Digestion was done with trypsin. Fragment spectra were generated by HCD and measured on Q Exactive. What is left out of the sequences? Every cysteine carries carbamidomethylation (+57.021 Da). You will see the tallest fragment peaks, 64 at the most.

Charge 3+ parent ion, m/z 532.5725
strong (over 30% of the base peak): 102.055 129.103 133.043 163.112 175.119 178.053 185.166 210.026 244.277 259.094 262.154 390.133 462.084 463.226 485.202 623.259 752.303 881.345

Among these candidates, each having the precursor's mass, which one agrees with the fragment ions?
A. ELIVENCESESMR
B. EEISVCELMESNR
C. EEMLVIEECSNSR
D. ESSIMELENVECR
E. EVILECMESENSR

Option C, EEMLVIEECSNSR. b and y ions matched in the spectrum: 1 for A, 2 for B, 8 for C, 1 for D and 2 for E.

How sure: high
Fragment ions: 102.055 is a1, 133.043 is immonium C(cam), 175.119 is y1, 259.094 is b2, 262.154 is y2, 390.133 is b3, 463.226 is y4, 485.202 is b4-H2O, 623.259 is y5, 752.303 is y6, 881.345 is y7